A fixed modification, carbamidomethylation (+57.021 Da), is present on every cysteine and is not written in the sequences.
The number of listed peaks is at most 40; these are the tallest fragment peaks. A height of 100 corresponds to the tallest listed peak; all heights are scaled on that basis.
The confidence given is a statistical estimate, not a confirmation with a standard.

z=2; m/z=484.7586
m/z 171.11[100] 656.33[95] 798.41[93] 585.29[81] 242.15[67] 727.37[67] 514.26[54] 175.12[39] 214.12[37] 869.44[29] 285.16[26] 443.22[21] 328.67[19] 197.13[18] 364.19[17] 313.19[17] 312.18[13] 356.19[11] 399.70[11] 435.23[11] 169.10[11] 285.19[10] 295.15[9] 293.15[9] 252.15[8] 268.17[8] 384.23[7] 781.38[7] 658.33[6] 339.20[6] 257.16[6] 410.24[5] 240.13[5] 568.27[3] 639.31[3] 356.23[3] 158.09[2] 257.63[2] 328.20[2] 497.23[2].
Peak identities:
b2: 171.11
y6: 656.33
y8: 798.41
y5: 585.29
b3: 242.15
y7: 727.37
y4: 514.26
y1: 175.12
internal-AAA: 214.12
y9: 869.44
internal-AAAA: 285.16
y3: 443.22
y6^2: 328.67
y7^2: 364.19
b4: 313.19
y2: 312.18
y8^2: 399.70
y9^2: 435.23
a4: 285.19
y2-17: 295.15
y5^2: 293.15
b5: 384.23
y8-17: 781.38
y5-17: 568.27
y6-17: 639.31
a5: 356.23
y1-17: 158.09
y4-17: 497.23
First choice: VAAAAAAMHR
Probability correct: 0.99
Mods: none; Monoisotopic mass: 967.5022 Da; Precursor mass error: +0.5 ppm; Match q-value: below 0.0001; Protein match: Propionyl-CoA carboxylase alpha chain (pccA, Q5LUF3); Observed mass: 967.503 Da; Stretches of unproven order: none

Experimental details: The study's record names Alteromonas macleodii and Ruegeria pomeroyi DSS-3. Recorded for this sample: strain: DSS-3; material: cells; medium: acetate. The proteins were cleaved with trypsin. The spectra were recorded on Orbitrap Fusion.